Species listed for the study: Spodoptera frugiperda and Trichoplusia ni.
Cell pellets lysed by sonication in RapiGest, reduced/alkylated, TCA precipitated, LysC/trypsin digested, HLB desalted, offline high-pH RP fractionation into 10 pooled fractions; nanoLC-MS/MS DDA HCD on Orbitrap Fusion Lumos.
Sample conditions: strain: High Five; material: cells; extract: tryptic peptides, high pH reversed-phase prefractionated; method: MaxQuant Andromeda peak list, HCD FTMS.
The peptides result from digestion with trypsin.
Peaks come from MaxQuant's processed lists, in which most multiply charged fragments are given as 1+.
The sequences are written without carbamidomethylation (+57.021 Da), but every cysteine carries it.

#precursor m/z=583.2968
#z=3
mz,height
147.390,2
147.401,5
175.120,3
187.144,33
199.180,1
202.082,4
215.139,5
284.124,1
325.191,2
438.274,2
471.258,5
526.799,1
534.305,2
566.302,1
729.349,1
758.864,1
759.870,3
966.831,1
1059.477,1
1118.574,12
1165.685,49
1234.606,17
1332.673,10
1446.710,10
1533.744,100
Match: TISNVDSTASCLPARR (90%)
Molecular formula: C70H122N24O26S | Theoretical neutral mass: 1746.8683 Da | Error: +0.2 ppm | Explained intensity: 65% | Bonds covered: 5 of 15 | Residues whose order the peaks leave open: T1-I2, V5-D6, S7-R15
Fragment annotation: y1 = 175.12, a2 = 187.14, int. SN = 202.08, b2 = 215.14, y14-NH3++ = 758.86, y10 = 1118.57, y12 = 1332.67, y13 = 1446.71, y14 = 1533.74